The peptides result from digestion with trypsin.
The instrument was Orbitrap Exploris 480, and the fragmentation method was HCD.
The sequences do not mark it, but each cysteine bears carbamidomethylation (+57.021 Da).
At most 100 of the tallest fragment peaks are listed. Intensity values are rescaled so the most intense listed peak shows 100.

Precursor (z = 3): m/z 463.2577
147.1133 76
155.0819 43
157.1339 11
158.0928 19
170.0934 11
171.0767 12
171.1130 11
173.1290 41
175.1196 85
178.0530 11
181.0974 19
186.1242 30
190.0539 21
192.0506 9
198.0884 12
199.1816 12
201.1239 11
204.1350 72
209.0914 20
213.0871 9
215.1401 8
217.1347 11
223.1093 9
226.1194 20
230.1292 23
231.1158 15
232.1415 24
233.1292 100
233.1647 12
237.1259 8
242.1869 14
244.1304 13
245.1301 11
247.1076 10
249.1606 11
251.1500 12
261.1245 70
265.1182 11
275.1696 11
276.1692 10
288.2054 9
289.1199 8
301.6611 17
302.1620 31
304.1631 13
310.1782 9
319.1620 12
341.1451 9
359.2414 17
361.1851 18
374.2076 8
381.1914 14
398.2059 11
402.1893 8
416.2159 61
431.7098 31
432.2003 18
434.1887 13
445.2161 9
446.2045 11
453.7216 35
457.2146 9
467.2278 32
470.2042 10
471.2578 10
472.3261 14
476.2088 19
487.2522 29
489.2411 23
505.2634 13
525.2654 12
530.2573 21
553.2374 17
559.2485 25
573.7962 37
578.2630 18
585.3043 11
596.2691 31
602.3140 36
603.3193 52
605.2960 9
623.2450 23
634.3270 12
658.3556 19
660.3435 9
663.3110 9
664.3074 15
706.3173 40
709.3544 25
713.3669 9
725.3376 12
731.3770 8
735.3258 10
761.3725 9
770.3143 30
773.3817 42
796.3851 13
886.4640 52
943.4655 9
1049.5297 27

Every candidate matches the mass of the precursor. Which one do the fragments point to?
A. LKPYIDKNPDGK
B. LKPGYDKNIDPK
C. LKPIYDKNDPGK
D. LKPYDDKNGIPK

Candidate A. Compare the matched b and y ions: 12 for A, 5 for B, 10 for C and 6 for D.

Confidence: 0.99
Explained peaks: [(147.1133, "y_1+"), (204.1350, "y_2+"), (319.1620, "y_3+"), (416.2159, "y_4+"), (530.2573, "y_5+"), (658.3556, "y_6+"), (773.3817, "y_7+"), (886.4640, "y_8+"), (1049.5297, "y_9+"), (525.2654, "y_9++"), (573.7962, "y_10++"), (242.1869, "b_2+"), (186.1242, "y_2-H2O+"), (398.2059, "y_4-H2O+"), (374.2076, "int PYI"), (471.2578, "int IDKN"), (731.3770, "int PYIDKN")]